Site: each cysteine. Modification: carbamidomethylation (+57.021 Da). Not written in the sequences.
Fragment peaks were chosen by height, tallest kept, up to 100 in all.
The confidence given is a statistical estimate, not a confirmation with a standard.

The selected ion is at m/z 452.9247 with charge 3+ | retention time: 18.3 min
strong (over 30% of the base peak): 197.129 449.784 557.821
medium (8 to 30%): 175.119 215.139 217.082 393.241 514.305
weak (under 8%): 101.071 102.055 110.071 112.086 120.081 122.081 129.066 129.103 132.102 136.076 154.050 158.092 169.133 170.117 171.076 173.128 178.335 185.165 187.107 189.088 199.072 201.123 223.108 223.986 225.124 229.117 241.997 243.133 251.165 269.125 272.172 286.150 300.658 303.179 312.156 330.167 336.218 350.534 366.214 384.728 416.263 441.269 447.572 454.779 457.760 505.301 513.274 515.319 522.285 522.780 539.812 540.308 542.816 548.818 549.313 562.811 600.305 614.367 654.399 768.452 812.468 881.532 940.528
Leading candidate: EISELNRVIQR [firm]
Elemental formula: C57H101N19O19
Calculated monoisotopic mass: 1355.7521 Da
Precursor error: +0.1 ppm
Explained intensity: 74%
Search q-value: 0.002
Peptide ends: one end was not made by the enzyme
Annotation: 101.071 Q immonium | 102.055 a1+ | 112.086 R-NH3 immonium | 158.092 y1-NH3+ | 173.128 IS-CO internal | 175.119 y1+ | 189.088 SE-CO internal | 199.072 SE-H2O internal | 201.123 IS internal | 215.139 a2+ | 217.082 SE internal | 225.124 b2-H2O+ | 243.133 b2+ | 286.150 y2-NH3+ | 303.179 y2+ | 312.156 b3-H2O+ | 330.167 b3+ | 336.218 y5++ | 384.728 y6-NH3++ | 393.241 y6++ | 416.263 y3+ | 441.269 y7-NH3++ | 449.784 y7++ | 505.301 y8-H2O++ | 514.305 y8++ | 548.818 y9-H2O++ | 549.313 y9-NH3++ | 557.821 y9++ | 614.367 y10++ | 654.399 y5-NH3+ | 768.452 y6-NH3+ | 881.532 y7-NH3+

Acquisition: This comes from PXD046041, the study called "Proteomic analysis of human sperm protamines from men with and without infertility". The biological material was derived from Homo sapiens. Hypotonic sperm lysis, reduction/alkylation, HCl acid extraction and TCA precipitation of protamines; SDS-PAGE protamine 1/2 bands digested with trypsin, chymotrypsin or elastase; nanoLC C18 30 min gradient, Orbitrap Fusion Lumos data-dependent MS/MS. Sample conditions: material: sperm; extract: acid-extracted protamines, gel bands of protamine 1 and 2. The proteins underwent trypsin digestion. MS/MS acquired on Orbitrap Fusion Lumos.